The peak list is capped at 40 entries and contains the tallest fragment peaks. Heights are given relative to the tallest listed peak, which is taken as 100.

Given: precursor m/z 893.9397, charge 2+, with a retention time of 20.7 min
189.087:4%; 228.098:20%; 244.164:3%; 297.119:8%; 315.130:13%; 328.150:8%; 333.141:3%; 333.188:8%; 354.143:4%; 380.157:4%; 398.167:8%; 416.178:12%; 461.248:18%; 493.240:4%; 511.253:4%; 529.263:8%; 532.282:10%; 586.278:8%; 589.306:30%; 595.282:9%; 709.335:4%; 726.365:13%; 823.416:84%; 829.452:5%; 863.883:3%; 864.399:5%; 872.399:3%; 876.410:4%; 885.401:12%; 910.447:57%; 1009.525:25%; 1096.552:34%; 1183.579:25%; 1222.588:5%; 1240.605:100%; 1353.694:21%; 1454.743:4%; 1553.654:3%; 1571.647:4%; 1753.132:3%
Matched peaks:
333.19 → y3
461.25 → y5
532.28 → y6
589.31 → y7
726.37 → y8
823.42 → y9
910.45 → y10
1009.53 → y11
1096.55 → y12
1183.58 → y13
1240.61 → y14
1353.69 → y15
1454.74 → y16
189.09 → b2
333.14 → b4
709.34 → y8-NH3
1222.59 → y14-H2O
228.10 → b3-H2O
315.13 → b4-H2O
416.18 → b5-H2O
529.26 → b6-H2O
586.28 → b7-H2O
ID: TSGSTLGSSVSPHGAGAASR
Assignment confidence: very high
PTMs: none; Formula: C71H119N25O29; Theoretical neutral mass: 1785.8606 Da; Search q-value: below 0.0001; Observed mass: 1785.865 Da

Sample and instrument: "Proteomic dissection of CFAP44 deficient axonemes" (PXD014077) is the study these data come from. The origin of the sample is Leishmania mexicana MHOM/GT/2001/U1103. The digestion used trypsin. MS/MS on Q Exactive, fragmentation by HCD.